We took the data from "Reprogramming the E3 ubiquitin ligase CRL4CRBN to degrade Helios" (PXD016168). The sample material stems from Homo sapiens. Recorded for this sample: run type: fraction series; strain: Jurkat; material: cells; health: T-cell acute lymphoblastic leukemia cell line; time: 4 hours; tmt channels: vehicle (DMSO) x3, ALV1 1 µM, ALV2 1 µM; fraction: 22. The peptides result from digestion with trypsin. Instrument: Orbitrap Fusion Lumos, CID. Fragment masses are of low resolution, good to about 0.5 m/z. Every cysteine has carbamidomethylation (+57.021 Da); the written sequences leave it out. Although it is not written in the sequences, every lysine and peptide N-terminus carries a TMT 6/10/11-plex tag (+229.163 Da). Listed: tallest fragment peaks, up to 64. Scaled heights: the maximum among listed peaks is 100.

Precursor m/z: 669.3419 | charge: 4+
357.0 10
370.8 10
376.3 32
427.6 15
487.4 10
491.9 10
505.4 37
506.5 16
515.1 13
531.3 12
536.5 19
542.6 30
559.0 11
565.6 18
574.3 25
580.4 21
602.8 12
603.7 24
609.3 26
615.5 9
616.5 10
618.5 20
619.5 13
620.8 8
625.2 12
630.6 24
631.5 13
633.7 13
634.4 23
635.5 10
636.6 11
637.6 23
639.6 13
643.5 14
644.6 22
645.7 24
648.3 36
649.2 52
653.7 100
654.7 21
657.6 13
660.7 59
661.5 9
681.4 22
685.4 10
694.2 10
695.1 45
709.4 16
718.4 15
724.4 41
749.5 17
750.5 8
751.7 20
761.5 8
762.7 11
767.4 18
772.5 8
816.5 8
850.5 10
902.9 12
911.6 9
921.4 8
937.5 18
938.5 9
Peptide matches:
1. LLM[Oxidation]HLEEM[Oxidation]QHTISTDEEK (confident, 99%)
Formula: C108[13C]8H190N26[15N]2O39S2
Mass error: -0.4 ppm
Share of listed intensity explained: 21%
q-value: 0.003
From protein: Rho guanine nucleotide exchange factor 1 (ARHGEF1, Q92888)
Taxon: Homo sapiens
Residues whose order the peaks leave open: L1-H4, E7-H10, T11-I12
Peak assignments: 370.8: b4^2; 376.3: y1; 491.9: b6^2; 505.4: y2; 506.5: y2 isotope; 634.4: y3; 635.5: y3 isotope; 724.4: b16^3; 749.5: y4; 750.5: y4 isotope; 762.7: b10^2; 850.5: y5; 911.6: y13^2; 937.5: y6; 938.5: y6 isotope